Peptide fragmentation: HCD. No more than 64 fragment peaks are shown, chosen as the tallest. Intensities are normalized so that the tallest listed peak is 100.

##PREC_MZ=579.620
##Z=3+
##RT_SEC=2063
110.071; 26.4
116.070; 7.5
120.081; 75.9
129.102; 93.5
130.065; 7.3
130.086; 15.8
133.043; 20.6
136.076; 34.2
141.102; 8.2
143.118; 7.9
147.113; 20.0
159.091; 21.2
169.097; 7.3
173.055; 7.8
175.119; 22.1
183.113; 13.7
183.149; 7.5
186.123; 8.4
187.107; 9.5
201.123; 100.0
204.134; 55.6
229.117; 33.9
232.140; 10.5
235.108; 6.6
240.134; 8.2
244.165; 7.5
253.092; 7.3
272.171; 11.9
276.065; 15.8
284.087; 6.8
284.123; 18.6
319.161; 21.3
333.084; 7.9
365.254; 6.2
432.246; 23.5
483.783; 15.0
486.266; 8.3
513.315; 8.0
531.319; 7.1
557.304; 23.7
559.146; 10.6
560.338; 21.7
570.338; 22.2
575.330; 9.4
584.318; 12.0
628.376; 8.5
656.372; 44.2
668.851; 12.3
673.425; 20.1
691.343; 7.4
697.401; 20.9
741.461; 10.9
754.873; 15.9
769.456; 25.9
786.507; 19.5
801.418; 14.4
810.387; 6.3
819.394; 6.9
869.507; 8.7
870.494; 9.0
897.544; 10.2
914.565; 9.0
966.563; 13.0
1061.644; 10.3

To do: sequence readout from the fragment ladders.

Precursor neutral mass is 1735.838 Da (m/z 579.620, charge state 3+).

y ladder as read from the C-terminus, with water plus a proton (19.018) as the base:
y1 147.113: +128.095 = K
y2 204.134: +57.021 = G
y3 319.161: +115.027 = D
y4 432.246: +113.085 = L/I
y5 560.338: +128.092 = K
y6 673.425: +113.087 = L/I
y7 786.507: +113.082 = L/I
y8 914.565: +128.058 = Q
y9 1061.644: +147.079 = F
Last y ion to MH+: 675.20 = a gap, not read here

Combined: {675.20}FQLLKLDGK. These steps give only the mass of each gap. Leu and Ile weigh the same, so both are written L.

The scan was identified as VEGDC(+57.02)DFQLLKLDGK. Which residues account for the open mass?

Gap 675.20 -> VEGDC(+57.02)D (675.217)
The peptide's calculated mass is 1735.845 Da.

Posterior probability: 99%
Explained peaks:
a2	201.123
y1-H2O	129.102
immonium F	120.081
y2	204.134
b2	229.117
y4	432.246
y5	560.338
y3	319.161
immonium C(cam)	133.043
y6	673.425
y1	147.113
y7	786.507
y13(2+)	754.873
y1-NH3	130.086
int(DC(+57.02))	276.065
y11(2+)	668.851
y9	1061.644
y8-NH3	897.544
y2-NH3	187.107
y8	914.565
y2-H2O	186.123
int(GDC(+57.02))	333.084
int(GD)	173.055
y9(2+)	531.319
y14(2+)	819.394
y14-H2O(2+)	810.387